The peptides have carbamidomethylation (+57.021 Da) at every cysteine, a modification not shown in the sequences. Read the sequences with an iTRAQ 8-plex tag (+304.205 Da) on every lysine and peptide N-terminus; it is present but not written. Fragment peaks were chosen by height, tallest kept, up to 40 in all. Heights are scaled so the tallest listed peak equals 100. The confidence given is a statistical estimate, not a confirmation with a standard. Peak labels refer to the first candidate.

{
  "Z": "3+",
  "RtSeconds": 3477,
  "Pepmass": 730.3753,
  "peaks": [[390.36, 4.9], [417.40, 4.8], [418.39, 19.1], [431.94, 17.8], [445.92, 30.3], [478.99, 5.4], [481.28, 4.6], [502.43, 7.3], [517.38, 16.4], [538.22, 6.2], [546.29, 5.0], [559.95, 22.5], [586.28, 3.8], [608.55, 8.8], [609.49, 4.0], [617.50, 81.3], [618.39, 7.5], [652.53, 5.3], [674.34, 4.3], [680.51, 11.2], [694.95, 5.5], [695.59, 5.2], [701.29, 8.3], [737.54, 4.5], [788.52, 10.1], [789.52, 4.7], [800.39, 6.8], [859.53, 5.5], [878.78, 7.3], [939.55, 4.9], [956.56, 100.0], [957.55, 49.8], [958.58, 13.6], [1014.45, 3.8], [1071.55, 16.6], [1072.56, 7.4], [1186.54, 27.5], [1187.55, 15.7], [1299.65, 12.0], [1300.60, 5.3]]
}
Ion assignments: [(417.40, "y3"), (546.29, "y4"), (674.34, "y5"), (788.52, "y6"), (859.53, "y7"), (956.56, "y8"), (1071.55, "y9"), (1186.54, "y10"), (1299.65, "y11"), (418.39, "b1"), (517.38, "b2"), (680.51, "b3"), (737.54, "b4"), (445.92, "b5^2"), (502.43, "b6^2"), (559.95, "b7^2"), (617.50, "b8^2"), (701.29, "b10^2"), (939.55, "y8-NH3"), (608.55, "b8-H2O^2"), (390.36, "a1"), (652.53, "a3"), (789.52, "y6 iso1"), (957.55, "y8 iso1"), (1072.56, "y9 iso1"), (1187.55, "y10 iso1"), (1300.60, "y11 iso1")]
Match: IVYGH[Oxidation]LDDPANQEIER
Probability correct: 0.90
Modified residues: oxidation on H5 | Chemical formula: C88[13C]7H149N26[15N]O32 | Error: -1.2 ppm | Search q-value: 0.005 | Source protein: Aconitate hydratase, mitochondrial (Aco2, Q9ER34)

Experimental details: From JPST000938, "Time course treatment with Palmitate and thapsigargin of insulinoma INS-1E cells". The sample is from Rattus rattus. Proteins were proteolysed with trypsin. Recorded with CID fragmentation (instrument: LTQ Orbitrap Velos). MS2 resolution: low (0.5 m/z tolerance).